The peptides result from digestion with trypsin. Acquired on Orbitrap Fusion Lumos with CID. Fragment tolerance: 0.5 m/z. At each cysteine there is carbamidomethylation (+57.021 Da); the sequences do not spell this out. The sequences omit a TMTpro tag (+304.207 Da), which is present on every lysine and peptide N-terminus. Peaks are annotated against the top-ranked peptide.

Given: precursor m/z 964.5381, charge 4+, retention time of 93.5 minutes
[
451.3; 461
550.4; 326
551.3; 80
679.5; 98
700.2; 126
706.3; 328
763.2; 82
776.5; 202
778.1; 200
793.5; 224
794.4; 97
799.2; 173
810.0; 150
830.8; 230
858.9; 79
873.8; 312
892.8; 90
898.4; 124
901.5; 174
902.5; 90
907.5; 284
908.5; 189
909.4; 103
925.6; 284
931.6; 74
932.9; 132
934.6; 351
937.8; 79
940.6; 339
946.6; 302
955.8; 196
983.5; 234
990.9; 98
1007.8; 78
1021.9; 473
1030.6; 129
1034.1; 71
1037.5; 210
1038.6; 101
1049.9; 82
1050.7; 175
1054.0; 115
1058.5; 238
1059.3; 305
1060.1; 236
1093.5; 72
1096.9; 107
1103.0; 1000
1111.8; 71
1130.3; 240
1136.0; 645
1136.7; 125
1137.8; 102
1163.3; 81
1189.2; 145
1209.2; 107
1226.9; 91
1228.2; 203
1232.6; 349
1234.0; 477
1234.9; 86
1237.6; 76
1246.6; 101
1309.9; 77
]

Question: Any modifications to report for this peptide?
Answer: Modifications to report: none.

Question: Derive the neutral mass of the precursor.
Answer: The expression (m/z − 1.00728) × 4 evaluates to 3854.123 Da.

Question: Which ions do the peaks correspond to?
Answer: 451.3 is y1 +K, 550.4 is y2 +V, 679.5 is y3 +E, 793.5 is y4 +N, 1037.5 is y6 +ED, 1237.6 is y8 +TV, 1130.3 is y14++, 799.2 is b8++, 1309.9 is b14++, 873.8 is b14+++, 907.5 is b15+++ +T, 940.6 is b16+++ +V, 983.5 is b17+++ +E, 1021.9 is b18+++ +D, 1103.0 is b20+++ +NE, 1136.0 is b21+++ +V, 946.6 is b3-H2O, 776.5 is y4-NH3 or b12+++, 551.3 is y2 isotope, 794.4 is y4 isotope, 1038.6 is y6 isotope

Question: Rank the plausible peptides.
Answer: KNICWGTQSKPLYETVEDNEVK
Probability: 99%
Also possible: none

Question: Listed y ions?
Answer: y1, y2, y3, y4, y6, y8 and y14.

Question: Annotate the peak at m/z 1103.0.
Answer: The annotation at m/z 1103.0 is b20+++, which stands for the first 20 residues (KNICWGTQSKPLYETVEDNE), charge 3+.

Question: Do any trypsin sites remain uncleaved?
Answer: The peptide has 1, after K1.

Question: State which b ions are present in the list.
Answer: b8, b14, b15, b16, b17, b18, b20 and b21.